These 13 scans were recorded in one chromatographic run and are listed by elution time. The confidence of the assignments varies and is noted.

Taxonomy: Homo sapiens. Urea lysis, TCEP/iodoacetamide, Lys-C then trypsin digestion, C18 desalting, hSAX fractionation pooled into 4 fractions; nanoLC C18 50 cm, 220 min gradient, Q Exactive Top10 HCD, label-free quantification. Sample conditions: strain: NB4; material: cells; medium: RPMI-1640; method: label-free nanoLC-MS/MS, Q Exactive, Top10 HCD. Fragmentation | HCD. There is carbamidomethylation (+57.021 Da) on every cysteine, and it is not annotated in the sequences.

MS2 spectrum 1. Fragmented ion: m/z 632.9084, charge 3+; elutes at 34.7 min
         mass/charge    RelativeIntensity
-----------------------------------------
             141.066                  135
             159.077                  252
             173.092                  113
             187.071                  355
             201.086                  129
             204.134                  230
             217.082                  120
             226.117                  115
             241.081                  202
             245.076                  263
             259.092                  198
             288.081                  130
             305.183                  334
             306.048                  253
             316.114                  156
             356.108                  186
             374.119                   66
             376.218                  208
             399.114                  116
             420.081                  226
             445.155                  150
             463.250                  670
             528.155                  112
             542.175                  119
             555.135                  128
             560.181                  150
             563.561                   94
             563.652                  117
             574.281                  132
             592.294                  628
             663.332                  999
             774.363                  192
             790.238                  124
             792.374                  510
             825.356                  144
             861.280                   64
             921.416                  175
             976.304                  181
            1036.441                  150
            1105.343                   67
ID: GEEEDGDEDEEAESATGK
Confidence in the match: firm
Error: +0.3 ppm
Backbone bonds with an ion: 13 of 17
Measured neutral mass: 1895.703 Da
Matched peaks: 159.077 [a2], 173.092 [int. AT], 187.071 [b2], 201.086 [int. EA], 204.134 [y2], 217.082 [int. ES], 241.081 [int. EE-H2O], 245.076 [int. ED], 259.092 [int. EE], 288.081 [int. DGD], 305.183 [y3], 316.114 [b3], 356.108 [int. EED-H2O], 374.119 [int. EED], 376.218 [y4], 445.155 [b4], 463.250 [y5], 542.175 [b5-H2O], 560.181 [b5], 574.281 [y6-H2O], 592.294 [y6], 663.332 [y7], 774.363 [y8-H2O], 792.374 [y8], 861.280 [b8], 921.416 [y9], 976.304 [b9], 1036.441 [y10], 1105.343 [b10]

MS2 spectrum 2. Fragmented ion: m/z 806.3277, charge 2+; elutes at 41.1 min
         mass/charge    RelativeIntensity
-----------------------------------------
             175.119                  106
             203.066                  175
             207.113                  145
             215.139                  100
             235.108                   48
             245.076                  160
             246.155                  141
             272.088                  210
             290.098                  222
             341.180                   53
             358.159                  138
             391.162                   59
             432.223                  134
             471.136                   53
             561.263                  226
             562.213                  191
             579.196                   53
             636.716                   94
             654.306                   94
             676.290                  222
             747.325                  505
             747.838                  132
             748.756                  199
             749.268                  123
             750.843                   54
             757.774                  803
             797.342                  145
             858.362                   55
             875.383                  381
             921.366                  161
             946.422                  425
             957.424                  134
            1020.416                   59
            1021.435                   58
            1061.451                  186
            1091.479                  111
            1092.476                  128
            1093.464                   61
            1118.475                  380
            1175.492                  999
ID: SDSFGGDAQADEGQ(deam)AR
Confidence in the match: firm
Error: -2.2 ppm
Backbone bonds with an ion: 13 of 15
Measured neutral mass: 1610.641 Da
Matched peaks: 175.119 [y1], 203.066 [b2], 207.113 [int. SF-CO], 235.108 [int. SF], 245.076 [int. DE], 246.155 [y2], 272.088 [b3-H2O], 290.098 [b3], 432.223 [y4], 561.263 [y5], 676.290 [y6], 747.325 [y7], 858.362 [y8-NH3], 875.383 [y8], 946.422 [y9], 1061.451 [y10], 1118.475 [y11], 1175.492 [y12]

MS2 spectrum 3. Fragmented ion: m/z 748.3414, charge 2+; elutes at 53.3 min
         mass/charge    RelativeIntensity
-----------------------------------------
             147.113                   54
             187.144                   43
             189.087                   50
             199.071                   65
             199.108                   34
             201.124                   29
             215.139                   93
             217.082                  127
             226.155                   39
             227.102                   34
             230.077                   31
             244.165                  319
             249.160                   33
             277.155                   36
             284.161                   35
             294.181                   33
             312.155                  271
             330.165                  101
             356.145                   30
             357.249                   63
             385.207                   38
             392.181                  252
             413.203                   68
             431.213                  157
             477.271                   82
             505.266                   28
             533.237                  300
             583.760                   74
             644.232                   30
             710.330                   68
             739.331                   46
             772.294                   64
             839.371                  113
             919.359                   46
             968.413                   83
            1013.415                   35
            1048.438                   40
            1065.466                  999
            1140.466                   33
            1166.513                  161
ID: DTLTPEECQQFK
Confidence in the match: firm
Error: +1.5 ppm
Backbone bonds with an ion: 8 of 11
Measured neutral mass: 1494.668 Da
Matched peaks: 147.113 [y1], 187.144 [int. TL-CO], 189.087 [a2], 199.071 [b2-H2O], 199.108 [int. TP], 215.139 [int. TL], 217.082 [b2], 227.102 [int. PE], 277.155 [y2-NH3], 294.181 [y2], 312.155 [b3-H2O], 330.165 [b3], 356.145 [int. PEE], 413.203 [b4-H2O], 431.213 [b4], 533.237 [y8++], 583.760 [y9++], 644.232 [int. PEECQ], 710.330 [y5], 739.331 [precursor-H2O++], 772.294 [int. PEECQQ], 839.371 [y6], 968.413 [y7], 1048.438 [y8-NH3], 1065.466 [y8], 1166.513 [y9]

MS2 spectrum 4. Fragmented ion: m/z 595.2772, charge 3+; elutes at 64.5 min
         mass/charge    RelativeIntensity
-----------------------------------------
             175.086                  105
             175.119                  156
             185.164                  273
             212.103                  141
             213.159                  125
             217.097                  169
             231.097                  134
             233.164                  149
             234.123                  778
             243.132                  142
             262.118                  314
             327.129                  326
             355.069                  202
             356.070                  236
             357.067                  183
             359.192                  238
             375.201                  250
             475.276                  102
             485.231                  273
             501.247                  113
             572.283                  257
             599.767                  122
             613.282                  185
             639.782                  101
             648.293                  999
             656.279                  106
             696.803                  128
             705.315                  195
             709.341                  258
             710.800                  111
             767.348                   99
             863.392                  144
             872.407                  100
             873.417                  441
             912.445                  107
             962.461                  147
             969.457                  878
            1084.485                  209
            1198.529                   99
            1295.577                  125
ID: NFLNPNDPYHAYYR
Confidence in the match: firm
Error: -0.9 ppm
Backbone bonds with an ion: 11 of 13
Measured neutral mass: 1782.810 Da
Matched peaks: 175.119 [y1], 212.103 [int. NP], 234.123 [a2], 262.118 [b2], 327.129 [int. PND], 375.201 [b3], 485.231 [y7++], 501.247 [y3], 572.283 [y4], 599.767 [y9++], 639.782 [y10-NH3++], 648.293 [y10++], 696.803 [y11-NH3++], 705.315 [y11++], 709.341 [y5], 872.407 [y6], 969.457 [y7], 1084.485 [y8], 1198.529 [y9], 1295.577 [y10]

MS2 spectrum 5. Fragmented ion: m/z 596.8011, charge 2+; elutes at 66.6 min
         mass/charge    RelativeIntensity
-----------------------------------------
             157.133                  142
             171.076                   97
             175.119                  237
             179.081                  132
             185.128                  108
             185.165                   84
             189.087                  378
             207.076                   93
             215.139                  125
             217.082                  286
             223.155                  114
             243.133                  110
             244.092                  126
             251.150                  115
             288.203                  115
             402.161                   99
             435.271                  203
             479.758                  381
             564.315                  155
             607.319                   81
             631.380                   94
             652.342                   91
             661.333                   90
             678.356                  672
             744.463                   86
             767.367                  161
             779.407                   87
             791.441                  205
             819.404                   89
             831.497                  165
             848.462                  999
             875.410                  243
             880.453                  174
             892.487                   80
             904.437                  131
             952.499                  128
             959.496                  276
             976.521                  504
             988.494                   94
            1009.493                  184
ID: SEQGINEFLR
Confidence in the match: firm
Error: -0.6 ppm
Backbone bonds with an ion: 8 of 9
Measured neutral mass: 1191.588 Da
Matched peaks: 175.119 [y1], 189.087 [a2], 217.082 [b2], 244.092 [int. NE], 288.203 [y2], 402.161 [b4], 435.271 [y3], 479.758 [y8-H2O++], 564.315 [y4], 661.333 [y5-NH3], 678.356 [y5], 791.441 [y6], 848.462 [y7], 959.496 [y8-NH3], 976.521 [y8]

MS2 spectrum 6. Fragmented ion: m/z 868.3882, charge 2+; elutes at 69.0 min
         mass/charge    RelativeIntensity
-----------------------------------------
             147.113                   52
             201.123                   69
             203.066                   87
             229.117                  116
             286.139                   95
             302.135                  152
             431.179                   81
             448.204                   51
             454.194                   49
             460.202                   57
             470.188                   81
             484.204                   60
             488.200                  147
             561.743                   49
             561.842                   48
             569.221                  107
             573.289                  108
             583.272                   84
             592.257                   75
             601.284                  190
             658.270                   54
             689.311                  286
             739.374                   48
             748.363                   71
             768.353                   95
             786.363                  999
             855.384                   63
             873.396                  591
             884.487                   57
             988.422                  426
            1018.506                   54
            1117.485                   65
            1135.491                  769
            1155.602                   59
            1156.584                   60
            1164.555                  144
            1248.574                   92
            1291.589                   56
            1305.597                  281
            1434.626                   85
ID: SDVEGLFDSPPGSDDAK
Confidence in the match: firm
Error: +2.0 ppm
Backbone bonds with an ion: 12 of 16
Measured neutral mass: 1734.762 Da
Matched peaks: 147.113 [y1], 201.123 [y2-NH3], 203.066 [b2], 229.117 [int. VE], 286.139 [int. VEG], 302.135 [b3], 431.179 [b4], 448.204 [y4], 454.194 [int. PPGSD], 460.202 [a5], 470.188 [b5-H2O], 488.200 [b5], 569.221 [int. PPGSDD], 573.289 [a6], 583.272 [b6-H2O], 592.257 [y6], 601.284 [b6], 689.311 [y7], 768.353 [y8-H2O], 786.363 [y8], 855.384 [y9-H2O], 873.396 [y9], 988.422 [y10], 1117.485 [y11-H2O], 1135.491 [y11], 1248.574 [y12], 1305.597 [y13]

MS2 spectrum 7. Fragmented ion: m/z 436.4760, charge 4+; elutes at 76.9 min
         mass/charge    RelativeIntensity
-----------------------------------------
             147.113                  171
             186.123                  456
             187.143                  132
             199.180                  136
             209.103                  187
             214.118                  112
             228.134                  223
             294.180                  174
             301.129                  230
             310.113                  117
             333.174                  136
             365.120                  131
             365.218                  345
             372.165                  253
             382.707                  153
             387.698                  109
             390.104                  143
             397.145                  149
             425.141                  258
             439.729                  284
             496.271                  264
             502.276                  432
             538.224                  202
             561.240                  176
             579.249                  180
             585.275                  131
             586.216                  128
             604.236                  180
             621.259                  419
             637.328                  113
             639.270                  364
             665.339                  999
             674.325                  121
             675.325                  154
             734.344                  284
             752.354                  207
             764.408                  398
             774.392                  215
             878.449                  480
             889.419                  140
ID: DGDHLTLLNVYHAFK
Confidence in the match: firm
Error: -2.2 ppm
Backbone bonds with an ion: 11 of 14
Measured neutral mass: 1741.875 Da
Matched peaks: 147.113 [y1], 186.123 [int. NV-CO], 209.103 [int. HA], 214.118 [int. NV], 228.134 [int. LN], 294.180 [y2], 301.129 [int. YH], 310.113 [int. GDH], 333.174 [y5++], 365.218 [y3], 372.165 [int. YHA], 382.707 [y6++], 397.145 [a4], 425.141 [b4], 439.729 [y7++], 496.271 [y8++], 502.276 [y4], 538.224 [b5], 621.259 [b6-H2O], 639.270 [b6], 665.339 [y5], 734.344 [b7-H2O], 752.354 [b7], 764.408 [y6], 878.449 [y7]

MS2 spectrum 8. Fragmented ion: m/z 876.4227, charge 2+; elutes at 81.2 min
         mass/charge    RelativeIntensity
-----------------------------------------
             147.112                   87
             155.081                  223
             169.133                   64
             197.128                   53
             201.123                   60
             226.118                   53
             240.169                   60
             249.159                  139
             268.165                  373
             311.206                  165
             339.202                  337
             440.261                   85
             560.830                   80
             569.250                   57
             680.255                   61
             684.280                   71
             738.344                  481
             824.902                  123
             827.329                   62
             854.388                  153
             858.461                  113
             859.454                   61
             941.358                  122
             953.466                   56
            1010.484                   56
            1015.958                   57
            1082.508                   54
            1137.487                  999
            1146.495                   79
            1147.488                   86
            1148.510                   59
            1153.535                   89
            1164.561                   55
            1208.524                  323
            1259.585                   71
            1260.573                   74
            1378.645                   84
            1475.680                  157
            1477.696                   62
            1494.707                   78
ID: YLPGLAPVNFCDEEK
Confidence in the match: firm
Error: +4.1 ppm
Backbone bonds with an ion: 7 of 14
Measured neutral mass: 1750.831 Da
Matched peaks: 147.112 [y1], 155.081 [int. PG], 169.133 [int. PV-CO], 197.128 [int. PV], 249.159 [a2], 268.165 [int. LPG], 339.202 [int. PGLA], 569.250 [y9++], 680.255 [y5], 738.344 [y13++], 827.329 [y6], 941.358 [y7], 1137.487 [y9], 1208.524 [y10], 1475.680 [y13]

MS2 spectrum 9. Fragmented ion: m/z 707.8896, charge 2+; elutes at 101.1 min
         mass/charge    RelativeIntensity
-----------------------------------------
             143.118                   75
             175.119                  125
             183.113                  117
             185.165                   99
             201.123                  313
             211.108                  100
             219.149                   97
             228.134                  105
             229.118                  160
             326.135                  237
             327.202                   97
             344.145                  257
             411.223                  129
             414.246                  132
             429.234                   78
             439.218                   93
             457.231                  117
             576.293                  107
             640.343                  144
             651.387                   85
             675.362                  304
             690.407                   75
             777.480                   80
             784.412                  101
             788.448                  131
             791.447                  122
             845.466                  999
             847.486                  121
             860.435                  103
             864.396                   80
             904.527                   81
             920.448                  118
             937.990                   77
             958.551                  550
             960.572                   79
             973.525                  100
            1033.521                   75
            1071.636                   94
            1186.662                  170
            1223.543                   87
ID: EVDILGIVCQLR
Confidence in the match: firm
Error: -0.2 ppm
Backbone bonds with an ion: 8 of 11
Measured neutral mass: 1413.765 Da
Matched peaks: 175.119 [y1], 201.123 [a2], 211.108 [b2-H2O], 229.118 [b2], 326.135 [b3-H2O], 344.145 [b3], 429.234 [a4], 439.218 [b4-H2O], 457.231 [b4], 576.293 [y4], 675.362 [y5], 788.448 [y6], 845.466 [y7], 958.551 [y8], 1071.636 [y9], 1186.662 [y10]

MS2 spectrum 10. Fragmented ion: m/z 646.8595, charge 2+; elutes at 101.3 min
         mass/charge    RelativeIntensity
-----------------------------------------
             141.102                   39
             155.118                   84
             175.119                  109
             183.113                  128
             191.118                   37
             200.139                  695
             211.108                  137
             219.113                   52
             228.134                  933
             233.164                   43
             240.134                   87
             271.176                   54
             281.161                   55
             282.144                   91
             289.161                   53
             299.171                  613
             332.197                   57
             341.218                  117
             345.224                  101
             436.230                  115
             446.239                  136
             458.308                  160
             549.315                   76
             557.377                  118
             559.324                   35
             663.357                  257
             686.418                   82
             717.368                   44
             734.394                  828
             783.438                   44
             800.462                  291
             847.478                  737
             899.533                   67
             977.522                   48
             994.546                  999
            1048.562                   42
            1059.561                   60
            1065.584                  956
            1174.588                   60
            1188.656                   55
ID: NLAFIANLFNR
Confidence in the match: firm
Error: +0.6 ppm
Backbone bonds with an ion: 9 of 10
Measured neutral mass: 1291.704 Da
Matched peaks: 175.119 [y1], 191.118 [int. AF-CO], 200.139 [a2], 211.108 [b2-NH3], 219.113 [int. AF], 228.134 [b2], 271.176 [a3], 281.161 [b3-H2O], 282.144 [b3-NH3], 289.161 [y2], 299.171 [b3], 332.197 [int. LAF], 436.230 [y3], 446.239 [b4], 549.315 [y4], 559.324 [b5], 663.357 [y5], 717.368 [y6-NH3], 734.394 [y6], 847.478 [y7], 977.522 [y8-NH3], 994.546 [y8], 1048.562 [y9-NH3], 1065.584 [y9]

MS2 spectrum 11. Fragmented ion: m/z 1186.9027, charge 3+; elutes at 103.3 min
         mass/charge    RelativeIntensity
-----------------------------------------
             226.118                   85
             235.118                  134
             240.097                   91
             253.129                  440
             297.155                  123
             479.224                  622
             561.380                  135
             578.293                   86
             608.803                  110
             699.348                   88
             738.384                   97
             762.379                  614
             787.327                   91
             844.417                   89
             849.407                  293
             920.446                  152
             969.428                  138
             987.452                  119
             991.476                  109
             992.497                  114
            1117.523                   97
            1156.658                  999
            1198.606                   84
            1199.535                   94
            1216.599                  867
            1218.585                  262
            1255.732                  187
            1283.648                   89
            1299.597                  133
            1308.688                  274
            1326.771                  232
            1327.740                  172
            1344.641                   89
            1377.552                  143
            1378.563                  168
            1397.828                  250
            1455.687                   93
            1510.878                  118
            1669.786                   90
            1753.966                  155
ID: EQVDEWTVETVEVVN(deam)SLQQQPQAASPSVPEPH
Confidence in the match: speculative
Also possible: EQVDEWTVETVEVVNSLQ(deam)QQPQAASPSVPEPH - speculative; EQVDEWTVETVEVVNSLQQ(deam)QPQAASPSVPEPH - speculative; EQVDEWTVETVEVVNSLQQQPQAASPSVPEPH selected as M+1 - speculative
Measured neutral mass: 3557.686 Da
Matched peaks (top candidate): 226.118 [int. QP], 235.118 [y2-H2O], 240.097 [b2-H2O], 253.129 [y2], 297.155 [int. PQA], 479.224 [y4], 578.293 [y5], 608.803 [y12++], 762.379 [y7], 787.327 [b6], 849.407 [y8], 920.446 [y9], 969.428 [b8-H2O], 987.452 [b8], 991.476 [y10], 1199.535 [b10-H2O], 1216.599 [y12], 1344.641 [y13], 1455.687 [y14-NH3]

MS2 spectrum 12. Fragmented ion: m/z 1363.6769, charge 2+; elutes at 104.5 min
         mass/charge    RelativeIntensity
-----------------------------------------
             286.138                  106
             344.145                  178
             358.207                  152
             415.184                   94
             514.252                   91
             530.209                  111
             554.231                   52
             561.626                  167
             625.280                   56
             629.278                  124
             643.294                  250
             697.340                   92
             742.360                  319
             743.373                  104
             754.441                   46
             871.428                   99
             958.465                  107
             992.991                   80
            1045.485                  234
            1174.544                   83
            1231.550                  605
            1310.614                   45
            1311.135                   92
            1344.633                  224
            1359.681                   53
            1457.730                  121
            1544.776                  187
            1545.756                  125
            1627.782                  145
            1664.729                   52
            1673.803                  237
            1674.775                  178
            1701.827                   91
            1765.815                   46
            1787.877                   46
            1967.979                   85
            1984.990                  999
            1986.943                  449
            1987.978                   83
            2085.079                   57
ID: LDDLGEVPTIESLIGESSGNLNDPNK
Confidence in the match: firm
Error: +3.6 ppm
Backbone bonds with an ion: 14 of 25
Measured neutral mass: 2725.339 Da
Matched peaks: 286.138 [int. DLG], 344.145 [b3], 358.207 [y3], 415.184 [int. DLGE], 514.252 [b5], 625.280 [b6-H2O], 643.294 [b6], 742.360 [b7], 871.428 [y8], 958.465 [y9], 992.991 [y19++], 1045.485 [y10], 1174.544 [y11], 1231.550 [y12], 1344.633 [y13], 1457.730 [y14], 1544.776 [y15], 1673.803 [y16], 1967.979 [y19-NH3], 1984.990 [y19]

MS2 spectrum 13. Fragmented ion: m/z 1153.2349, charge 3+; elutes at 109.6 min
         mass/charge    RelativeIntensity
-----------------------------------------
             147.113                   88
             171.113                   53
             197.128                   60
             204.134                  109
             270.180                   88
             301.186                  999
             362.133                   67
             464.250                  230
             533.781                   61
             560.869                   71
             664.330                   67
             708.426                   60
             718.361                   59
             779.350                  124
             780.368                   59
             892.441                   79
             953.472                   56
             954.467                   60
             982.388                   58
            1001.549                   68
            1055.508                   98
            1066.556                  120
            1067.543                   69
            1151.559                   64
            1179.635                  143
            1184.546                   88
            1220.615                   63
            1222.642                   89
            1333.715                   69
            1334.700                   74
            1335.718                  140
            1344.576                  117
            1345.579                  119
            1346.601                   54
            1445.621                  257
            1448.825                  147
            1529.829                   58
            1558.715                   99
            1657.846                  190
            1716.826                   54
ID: GLVPVLENSQGQLIYESAITCEYLDEAYPGK selected as M+1
Confidence in the match: good
Backbone bonds with an ion: 17 of 30
Measured neutral mass: 3456.683 Da (M+1 peak)
Matched peaks: 147.113 [y1], 171.113 [b2], 197.128 [int. VP], 204.134 [y2], 270.180 [b3], 301.186 [y3], 464.250 [y4], 664.330 [y6], 708.426 [b7], 779.350 [y7], 892.441 [y8], 1055.508 [y9], 1184.546 [y10], 1222.642 [b12], 1335.718 [b13], 1344.576 [y11], 1345.579 [y11 13C], 1445.621 [y12], 1558.715 [y13]